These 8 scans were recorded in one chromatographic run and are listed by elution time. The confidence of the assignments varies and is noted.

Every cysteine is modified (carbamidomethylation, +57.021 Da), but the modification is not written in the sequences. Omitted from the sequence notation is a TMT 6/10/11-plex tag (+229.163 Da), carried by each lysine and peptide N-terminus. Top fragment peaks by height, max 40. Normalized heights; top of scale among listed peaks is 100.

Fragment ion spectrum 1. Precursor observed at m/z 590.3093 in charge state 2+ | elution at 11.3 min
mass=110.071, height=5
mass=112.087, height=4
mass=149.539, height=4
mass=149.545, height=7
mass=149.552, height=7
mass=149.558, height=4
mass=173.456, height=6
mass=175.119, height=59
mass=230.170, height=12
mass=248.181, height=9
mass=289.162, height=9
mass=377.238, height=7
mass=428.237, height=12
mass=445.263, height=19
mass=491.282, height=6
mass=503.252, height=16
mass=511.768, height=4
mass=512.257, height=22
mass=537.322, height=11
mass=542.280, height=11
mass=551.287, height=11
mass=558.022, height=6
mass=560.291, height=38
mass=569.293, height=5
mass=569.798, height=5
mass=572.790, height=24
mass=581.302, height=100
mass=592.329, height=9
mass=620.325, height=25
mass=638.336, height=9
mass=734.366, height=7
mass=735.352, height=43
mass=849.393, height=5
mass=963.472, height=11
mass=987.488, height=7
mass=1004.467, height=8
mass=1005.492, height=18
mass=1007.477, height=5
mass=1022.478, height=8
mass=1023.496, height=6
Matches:
  FNEN[Deamidated]NRR [99%]
Theoretical neutral mass: 1178.5995 Da
Precursor mass error: +3.8 ppm
Peak assignments: 175.119 is y1 +R; 445.263 is y3 +NR; 560.291 is y4 +N[Deamidated]; 377.238 is b1 +F; 491.282 is b2 +N; 620.325 is b3 +E; 735.352 is b4 +N[Deamidated]; 849.393 is b5 +N; 1005.492 is b6 +R; 503.252 is b6^2; 428.237 is y3-17; 542.280 is y4-18; 987.488 is b6-18; 592.329 is a3; 581.302 is parent-18^2; 112.087 is immonium R-17; 230.170 is whole tag

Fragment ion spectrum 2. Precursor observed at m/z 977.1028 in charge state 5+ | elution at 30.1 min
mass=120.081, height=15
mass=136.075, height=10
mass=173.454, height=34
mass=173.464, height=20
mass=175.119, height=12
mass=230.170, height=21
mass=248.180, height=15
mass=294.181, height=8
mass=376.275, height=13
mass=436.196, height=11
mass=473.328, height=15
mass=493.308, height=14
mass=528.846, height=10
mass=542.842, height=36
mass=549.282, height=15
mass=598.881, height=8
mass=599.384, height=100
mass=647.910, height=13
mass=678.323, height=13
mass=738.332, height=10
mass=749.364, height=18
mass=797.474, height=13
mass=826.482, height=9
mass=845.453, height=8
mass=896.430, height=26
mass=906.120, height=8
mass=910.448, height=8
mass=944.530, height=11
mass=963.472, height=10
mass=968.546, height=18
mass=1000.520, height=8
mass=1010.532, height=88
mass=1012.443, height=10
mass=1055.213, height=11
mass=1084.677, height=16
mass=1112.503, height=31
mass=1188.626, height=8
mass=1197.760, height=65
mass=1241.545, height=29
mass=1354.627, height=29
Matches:
  EKPATVLPPVGEEEPKSPEEYQCSGVLETDFAELCTR as its M+2 isotope [90%]
Theoretical neutral mass: 4878.4552 Da
Peak assignments: 175.119 is y1 +R; 436.196 is y3 +CT; 549.282 is y4 +L; 678.323 is y5 +E; 749.364 is y6 +A; 896.430 is y7 +F; 1112.503 is y9 +TD; 1241.545 is y10 +E; 1354.627 is y11 +L; 493.308 is b5^2; 1084.677 is b6 +V; 542.842 is b6^2; 1197.760 is b7 +L; 599.384 is b7^2; 647.910 is b8^2 +P; 944.530 is b20^3; 294.181 is internal PPV; 120.081 is immonium F; 136.075 is immonium Y; 230.170 is whole tag

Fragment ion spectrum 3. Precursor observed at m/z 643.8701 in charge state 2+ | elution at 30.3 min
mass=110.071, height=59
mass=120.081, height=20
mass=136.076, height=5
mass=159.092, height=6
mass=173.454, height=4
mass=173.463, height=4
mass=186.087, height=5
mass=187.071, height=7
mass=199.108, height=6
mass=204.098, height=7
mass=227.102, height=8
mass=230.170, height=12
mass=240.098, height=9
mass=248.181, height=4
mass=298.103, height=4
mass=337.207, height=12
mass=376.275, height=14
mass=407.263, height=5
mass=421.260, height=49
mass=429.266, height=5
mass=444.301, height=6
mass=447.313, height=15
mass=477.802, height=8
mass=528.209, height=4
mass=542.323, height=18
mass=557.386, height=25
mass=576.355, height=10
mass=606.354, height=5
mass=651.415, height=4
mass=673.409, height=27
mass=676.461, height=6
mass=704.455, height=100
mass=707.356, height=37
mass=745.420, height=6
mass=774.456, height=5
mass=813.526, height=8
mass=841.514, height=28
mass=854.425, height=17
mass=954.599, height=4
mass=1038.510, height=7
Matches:
  LTLFHIEQG [99%]
Theoretical neutral mass: 1285.7233 Da
Precursor mass error: +1.8 ppm
Peak assignments: 204.098 is y2 +QG; 444.301 is b2 +LT; 557.386 is b3 +L; 704.455 is b4 +F; 841.514 is b5 +H; 421.260 is b5^2; 954.599 is b6 +I; 477.802 is b6^2; 542.323 is b7^2 +E; 606.354 is b8^2 +Q; 186.087 is y2-18; 187.071 is y2-17; 676.461 is a4; 110.071 is immonium H; 120.081 is immonium F; 230.170 is whole tag

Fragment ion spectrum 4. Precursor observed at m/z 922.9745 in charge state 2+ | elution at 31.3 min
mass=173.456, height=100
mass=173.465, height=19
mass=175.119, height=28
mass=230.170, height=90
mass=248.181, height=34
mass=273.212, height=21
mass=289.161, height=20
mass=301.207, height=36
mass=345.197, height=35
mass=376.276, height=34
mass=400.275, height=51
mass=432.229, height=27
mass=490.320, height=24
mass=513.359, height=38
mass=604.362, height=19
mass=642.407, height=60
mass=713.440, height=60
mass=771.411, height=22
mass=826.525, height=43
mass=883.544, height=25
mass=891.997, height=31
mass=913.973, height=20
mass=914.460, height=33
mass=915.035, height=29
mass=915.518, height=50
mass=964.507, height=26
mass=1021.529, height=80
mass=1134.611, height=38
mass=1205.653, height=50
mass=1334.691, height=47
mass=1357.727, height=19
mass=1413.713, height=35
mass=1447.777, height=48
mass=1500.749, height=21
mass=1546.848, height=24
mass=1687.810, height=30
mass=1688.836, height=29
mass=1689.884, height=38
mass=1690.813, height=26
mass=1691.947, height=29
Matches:
  DSPIQ[Deamidated]CIQAIAENR [75%]
  something unlisted [25%]
Peak assignments: 175.119 is y1 +R; 289.161 is y2 +N; 1413.713 is y12; 1500.749 is y13 +S; 345.197 is b1 +D; 432.229 is b2 +S; 771.411 is b5 +PIQ[Deamidated]; 913.973 is parent-18^2; 914.460 is parent-17^2; 230.170 is whole tag

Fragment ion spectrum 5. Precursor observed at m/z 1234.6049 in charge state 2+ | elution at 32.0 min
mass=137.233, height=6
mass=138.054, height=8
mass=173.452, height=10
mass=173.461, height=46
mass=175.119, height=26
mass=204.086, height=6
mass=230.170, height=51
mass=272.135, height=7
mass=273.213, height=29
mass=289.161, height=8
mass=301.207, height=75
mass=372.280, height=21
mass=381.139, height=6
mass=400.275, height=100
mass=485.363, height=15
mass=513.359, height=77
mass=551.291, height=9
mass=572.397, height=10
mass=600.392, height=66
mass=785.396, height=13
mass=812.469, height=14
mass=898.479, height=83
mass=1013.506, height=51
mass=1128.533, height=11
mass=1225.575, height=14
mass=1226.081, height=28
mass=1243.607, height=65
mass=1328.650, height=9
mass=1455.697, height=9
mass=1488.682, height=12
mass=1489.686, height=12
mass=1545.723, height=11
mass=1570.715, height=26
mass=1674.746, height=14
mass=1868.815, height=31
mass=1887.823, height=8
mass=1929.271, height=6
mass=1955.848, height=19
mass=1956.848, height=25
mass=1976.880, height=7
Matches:
  AVISPDGE[Dehydrated]CSIDDLSFYVNR [45%]
  AVISPD[Dehydrated]GECSIDDLSFYVNR [40%]
  something unlisted [15%]
The doubt is over which residue is modified.
Peak assignments under the best match: 175.119 is y1 +R; 289.161 is y2 +N; 551.291 is y4 +YV; 785.396 is y6 +SF; 898.479 is y7 +L; 1013.506 is y8 +D; 1128.533 is y9 +D; 1328.650 is y11 +SI; 1488.682 is y12 +C; 1868.815 is y16; 1955.848 is y17 +S; 301.207 is b1 +A; 400.275 is b2 +V; 513.359 is b3 +I; 600.392 is b4 +S; 812.469 is b6 +PD; 1455.697 is b12; 1570.715 is b13 +D; 272.135 is y2-17; 273.213 is a1; 372.280 is a2; 485.363 is a3; 572.397 is a4; 1226.081 is parent-17^2; 381.139 is internal PDGE[Dehydrated]; 230.170 is whole tag; 1489.686 is y12+i; 1956.848 is y17+i

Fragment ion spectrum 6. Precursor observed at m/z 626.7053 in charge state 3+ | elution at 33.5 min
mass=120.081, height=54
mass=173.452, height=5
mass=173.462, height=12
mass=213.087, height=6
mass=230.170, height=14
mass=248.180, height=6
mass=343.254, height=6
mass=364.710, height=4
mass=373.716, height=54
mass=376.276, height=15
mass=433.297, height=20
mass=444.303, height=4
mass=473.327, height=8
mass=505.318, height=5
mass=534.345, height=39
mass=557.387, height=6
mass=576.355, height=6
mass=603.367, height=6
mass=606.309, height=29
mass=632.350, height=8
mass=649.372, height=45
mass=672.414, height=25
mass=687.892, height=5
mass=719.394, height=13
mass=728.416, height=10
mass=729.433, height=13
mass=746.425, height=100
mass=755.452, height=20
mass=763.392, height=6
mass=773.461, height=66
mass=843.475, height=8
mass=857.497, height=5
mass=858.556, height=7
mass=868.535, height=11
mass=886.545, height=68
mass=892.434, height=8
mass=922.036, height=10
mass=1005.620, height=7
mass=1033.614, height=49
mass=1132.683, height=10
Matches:
  LTLDTIFVPN[Deamidated]TGK [99%]
Theoretical neutral mass: 1877.0916 Da
Precursor mass error: +1.3 ppm
Peak assignments: 376.276 is y1 +K; 433.297 is y2 +G; 534.345 is y3 +T; 649.372 is y4 +N[Deamidated]; 746.425 is y5 +P; 373.716 is y5^2; 343.254 is b1 +L; 444.303 is b2 +T; 557.387 is b3 +L; 672.414 is b4 +D; 773.461 is b5 +T; 886.545 is b6 +I; 1033.614 is b7 +F; 1132.683 is b8 +V; 632.350 is y4-17; 728.416 is y5-18; 364.710 is y5-18^2; 755.452 is b5-18; 868.535 is b6-18; 858.556 is a6; 1005.620 is a7; 213.087 is internal PN[Deamidated]; 120.081 is immonium F; 230.170 is whole tag

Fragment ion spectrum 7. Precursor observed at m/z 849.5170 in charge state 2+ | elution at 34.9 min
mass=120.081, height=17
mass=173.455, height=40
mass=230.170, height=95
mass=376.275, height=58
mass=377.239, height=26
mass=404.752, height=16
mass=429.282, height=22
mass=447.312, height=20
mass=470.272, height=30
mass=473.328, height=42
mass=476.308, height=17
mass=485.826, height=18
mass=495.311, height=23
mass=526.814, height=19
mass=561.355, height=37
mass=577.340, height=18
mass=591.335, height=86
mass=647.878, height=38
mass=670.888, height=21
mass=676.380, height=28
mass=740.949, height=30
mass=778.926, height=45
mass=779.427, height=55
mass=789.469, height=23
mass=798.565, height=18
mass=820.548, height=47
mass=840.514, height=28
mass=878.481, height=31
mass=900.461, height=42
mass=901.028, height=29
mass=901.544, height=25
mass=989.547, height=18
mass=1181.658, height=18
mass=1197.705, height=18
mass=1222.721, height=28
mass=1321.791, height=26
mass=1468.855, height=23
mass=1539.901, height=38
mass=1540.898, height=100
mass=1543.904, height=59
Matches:
  FVSISDLLVPK and a sodium ion in place of a proton (+21.982 Da), position not fixed by the fragments [90%]
Peak assignments: 376.275 is y1 +K; 473.328 is y2 +P; 798.565 is y5 +LLV; 1222.721 is y9; 1321.791 is y10 +V; 377.239 is b1 +F; 476.308 is b2 +V; 900.461 is b6; 840.514 is parent-18^2; 120.081 is immonium F; 230.170 is whole tag

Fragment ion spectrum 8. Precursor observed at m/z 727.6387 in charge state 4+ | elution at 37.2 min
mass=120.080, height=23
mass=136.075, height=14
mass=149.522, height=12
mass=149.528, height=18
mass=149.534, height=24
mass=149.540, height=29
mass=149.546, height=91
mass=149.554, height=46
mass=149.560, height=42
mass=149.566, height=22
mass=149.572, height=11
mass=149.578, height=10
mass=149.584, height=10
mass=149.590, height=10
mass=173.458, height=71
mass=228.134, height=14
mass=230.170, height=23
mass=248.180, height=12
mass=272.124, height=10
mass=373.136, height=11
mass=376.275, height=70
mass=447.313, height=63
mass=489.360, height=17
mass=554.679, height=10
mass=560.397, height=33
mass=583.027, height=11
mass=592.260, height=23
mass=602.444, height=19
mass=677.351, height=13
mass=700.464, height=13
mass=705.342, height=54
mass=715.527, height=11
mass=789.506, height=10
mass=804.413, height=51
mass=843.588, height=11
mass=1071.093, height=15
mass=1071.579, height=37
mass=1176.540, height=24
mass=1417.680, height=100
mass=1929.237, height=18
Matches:
  DSCLVQEDMVQVLELETQLAK as its M+1 isotope [90%]
Theoretical neutral mass: 2905.5182 Da
Peak assignments: 376.275 is y1 +K; 447.313 is y2 +A; 560.397 is y3 +L; 789.506 is y5 +TQ; 592.260 is b3 +DSC; 705.342 is b4 +L; 804.413 is b5 +V; 1176.540 is b8 +QED; 677.351 is a4; 373.136 is internal QED; 230.170 is whole tag

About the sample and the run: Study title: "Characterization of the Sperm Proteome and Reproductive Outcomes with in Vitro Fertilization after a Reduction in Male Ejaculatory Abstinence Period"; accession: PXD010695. Taxonomy: Homo sapiens. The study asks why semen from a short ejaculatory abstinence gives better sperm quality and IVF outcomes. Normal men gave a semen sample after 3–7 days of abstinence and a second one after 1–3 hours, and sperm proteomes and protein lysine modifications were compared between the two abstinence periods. Sample conditions: material: sperm from semen; clinical group: normal. The protein sample was treated with trypsin for digestion. Data were collected with HCD fragmentation on Orbitrap Fusion.